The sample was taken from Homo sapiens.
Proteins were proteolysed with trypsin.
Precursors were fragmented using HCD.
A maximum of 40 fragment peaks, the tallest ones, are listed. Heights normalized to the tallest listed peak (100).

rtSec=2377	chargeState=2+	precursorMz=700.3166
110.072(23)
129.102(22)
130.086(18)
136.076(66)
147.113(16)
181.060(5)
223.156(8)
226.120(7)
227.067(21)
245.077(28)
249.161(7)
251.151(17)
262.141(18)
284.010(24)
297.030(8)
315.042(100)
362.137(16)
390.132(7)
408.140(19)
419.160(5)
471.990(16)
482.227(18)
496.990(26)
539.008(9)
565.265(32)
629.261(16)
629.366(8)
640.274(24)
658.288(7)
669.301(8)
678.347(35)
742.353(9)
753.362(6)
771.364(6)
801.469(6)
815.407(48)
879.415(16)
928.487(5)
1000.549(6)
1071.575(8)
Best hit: EDYIHLM[+15.9949]GYDK
Conf.: 99%
Competing matches: none found
PTMs: oxidation on M7; Theoretical neutral mass: 1398.6126 Da; Mass error: +4.3 ppm; Share of listed intensity explained: 65%; Order not fixed by the main ion series: E1-D2, G8-Y9
Peak identities: 110.072 (imm. H) | 129.102 (y_1-H2O) | 130.086 (y_1-NH3) | 136.076 (imm. Y) | 147.113 (y_1) | 223.156 (int(IH-CO)) | 227.067 (b_2-H2O) | 245.077 (b_2) | 251.151 (int(IH)) | 262.141 (y_2) | 390.132 (b_3-H2O) | 408.140 (b_3) | 482.227 (y_4) | 565.265 (y_5-CH4SO) | 629.261 (y_5) | 640.274 (b_5-H2O) | 658.288 (b_5) | 678.347 (y_6-CH4SO) | 742.353 (y_6) | 753.362 (b_6-H2O) | 771.364 (b_6) | 815.407 (y_7-CH4SO) | 879.415 (y_7) | 928.487 (y_8-CH4SO)